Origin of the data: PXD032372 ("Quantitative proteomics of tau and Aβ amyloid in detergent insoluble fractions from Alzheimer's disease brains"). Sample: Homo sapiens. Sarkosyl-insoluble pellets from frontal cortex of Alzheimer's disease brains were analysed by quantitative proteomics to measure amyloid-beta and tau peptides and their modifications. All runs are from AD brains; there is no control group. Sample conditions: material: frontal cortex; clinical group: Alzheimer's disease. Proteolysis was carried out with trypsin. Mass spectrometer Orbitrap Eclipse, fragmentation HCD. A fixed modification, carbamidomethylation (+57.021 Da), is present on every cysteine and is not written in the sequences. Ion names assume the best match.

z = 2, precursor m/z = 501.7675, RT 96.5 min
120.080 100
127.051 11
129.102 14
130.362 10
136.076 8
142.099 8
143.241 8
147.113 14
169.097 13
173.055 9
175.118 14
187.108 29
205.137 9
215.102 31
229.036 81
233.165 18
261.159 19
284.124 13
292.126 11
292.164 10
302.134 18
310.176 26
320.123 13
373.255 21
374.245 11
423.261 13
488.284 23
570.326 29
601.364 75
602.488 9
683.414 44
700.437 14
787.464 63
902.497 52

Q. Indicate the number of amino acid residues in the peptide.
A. Residue count: 8.

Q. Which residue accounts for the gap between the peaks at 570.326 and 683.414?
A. Gap of 113.088 observed, consistent with residue mass 113.084 for leucine or isoleucine (L/I).

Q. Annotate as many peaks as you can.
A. 147.113 -> y1 +K, 310.176 -> y2 +Y, 423.261 -> y3 +L, 570.326 -> y4 +F, 683.414 -> y5 +L, 173.055 -> b2 +DG, 320.123 -> b3 +F, 129.102 -> y1-H2O, 292.164 -> y2-H2O, 292.126 -> a3, 374.245 -> int. LFL, 120.080 -> immonium F, 136.076 -> immonium Y

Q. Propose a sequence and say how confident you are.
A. DGFLFLYK, high, 99%
Likely interfering peptide: DVSVAELLR (2+, m/z 501.28): 175.118 -> y1, 215.102 -> b2, 302.134 -> b3, 601.364 -> y5, 700.437 -> y6, 787.464 -> y7